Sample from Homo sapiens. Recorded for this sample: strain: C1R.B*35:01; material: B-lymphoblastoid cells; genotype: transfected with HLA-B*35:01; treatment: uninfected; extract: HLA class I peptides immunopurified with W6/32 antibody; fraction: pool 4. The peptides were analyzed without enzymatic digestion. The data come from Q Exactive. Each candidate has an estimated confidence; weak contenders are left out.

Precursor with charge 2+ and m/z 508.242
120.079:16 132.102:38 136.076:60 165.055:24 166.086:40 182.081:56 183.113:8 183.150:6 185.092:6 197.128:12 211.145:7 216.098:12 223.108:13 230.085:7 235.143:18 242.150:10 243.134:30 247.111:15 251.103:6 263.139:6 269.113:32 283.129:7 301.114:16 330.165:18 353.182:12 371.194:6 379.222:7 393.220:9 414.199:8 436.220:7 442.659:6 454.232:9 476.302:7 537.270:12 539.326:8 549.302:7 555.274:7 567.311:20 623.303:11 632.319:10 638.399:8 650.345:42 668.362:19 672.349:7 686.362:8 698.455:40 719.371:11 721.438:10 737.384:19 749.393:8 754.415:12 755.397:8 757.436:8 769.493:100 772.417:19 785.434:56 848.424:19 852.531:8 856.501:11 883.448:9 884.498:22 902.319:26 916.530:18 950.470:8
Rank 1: YVNGELASY [90%]
Chemical formula: C46H66N10O16; Calculated monoisotopic mass: 1014.4658 Da; Bond coverage: 3 of 8; Organism: Homo sapiens; Residues whose order the peaks leave open: Y1-V2, N3-A7
Labelled peaks:
136.076 → imm. Y
182.081 → y1
235.143 → a2
251.103 → y2-H2O
263.139 → b2
269.113 → y2